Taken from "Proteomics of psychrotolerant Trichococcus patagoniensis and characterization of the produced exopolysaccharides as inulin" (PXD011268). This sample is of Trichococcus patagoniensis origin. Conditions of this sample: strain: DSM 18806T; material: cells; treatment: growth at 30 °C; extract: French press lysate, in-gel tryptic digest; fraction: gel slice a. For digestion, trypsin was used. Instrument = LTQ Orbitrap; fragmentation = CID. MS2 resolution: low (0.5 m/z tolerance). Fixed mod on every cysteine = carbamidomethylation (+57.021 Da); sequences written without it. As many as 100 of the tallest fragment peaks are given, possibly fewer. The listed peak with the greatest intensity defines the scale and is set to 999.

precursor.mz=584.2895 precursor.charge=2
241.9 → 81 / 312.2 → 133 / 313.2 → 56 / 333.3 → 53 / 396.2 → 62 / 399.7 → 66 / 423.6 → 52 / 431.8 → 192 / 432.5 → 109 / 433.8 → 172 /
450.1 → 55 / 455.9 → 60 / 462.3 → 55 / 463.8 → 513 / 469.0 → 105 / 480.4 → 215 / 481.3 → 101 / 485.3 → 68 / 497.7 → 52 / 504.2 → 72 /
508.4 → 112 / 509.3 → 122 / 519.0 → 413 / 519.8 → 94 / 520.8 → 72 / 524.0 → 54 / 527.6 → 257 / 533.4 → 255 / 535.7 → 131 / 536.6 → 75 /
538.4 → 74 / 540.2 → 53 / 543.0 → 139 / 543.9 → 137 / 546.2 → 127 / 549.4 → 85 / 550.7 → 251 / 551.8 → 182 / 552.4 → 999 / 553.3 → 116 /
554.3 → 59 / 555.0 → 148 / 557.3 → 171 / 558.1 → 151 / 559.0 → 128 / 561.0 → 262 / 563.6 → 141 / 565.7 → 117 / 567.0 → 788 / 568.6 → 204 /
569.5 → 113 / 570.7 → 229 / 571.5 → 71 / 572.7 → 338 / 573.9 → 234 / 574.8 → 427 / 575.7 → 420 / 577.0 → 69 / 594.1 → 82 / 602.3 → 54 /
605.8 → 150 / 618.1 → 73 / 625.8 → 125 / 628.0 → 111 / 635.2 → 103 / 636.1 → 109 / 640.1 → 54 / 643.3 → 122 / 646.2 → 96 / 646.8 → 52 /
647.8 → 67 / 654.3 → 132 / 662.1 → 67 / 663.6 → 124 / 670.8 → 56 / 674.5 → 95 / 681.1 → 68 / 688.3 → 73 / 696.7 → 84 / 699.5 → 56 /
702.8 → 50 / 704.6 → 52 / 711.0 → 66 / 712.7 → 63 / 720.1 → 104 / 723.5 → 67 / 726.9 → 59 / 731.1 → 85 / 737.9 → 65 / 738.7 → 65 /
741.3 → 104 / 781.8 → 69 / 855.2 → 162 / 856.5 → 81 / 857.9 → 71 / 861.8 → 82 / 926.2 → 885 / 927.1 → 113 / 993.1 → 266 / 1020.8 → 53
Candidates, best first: {"IQANM(ox)NPAHR": 0.99}
Calculated mass: 1166.5615 Da; Matched intensity: 19%; Backbone bonds with an ion: 7 of 9; Precursor neutral mass: 1166.564 Da; Order not shown by the fragments: P7-A8, H9-R10
Assignments: 241.9 is b2, 312.2 is y2, 463.8 is y8^2, 527.6 is y9^2, 574.8 is parent-H2O^2, 594.1 is y5, 688.3 is b6, 741.3 is y6, 855.2 is y7, 926.2 is y8, 927.1 is y8 M+1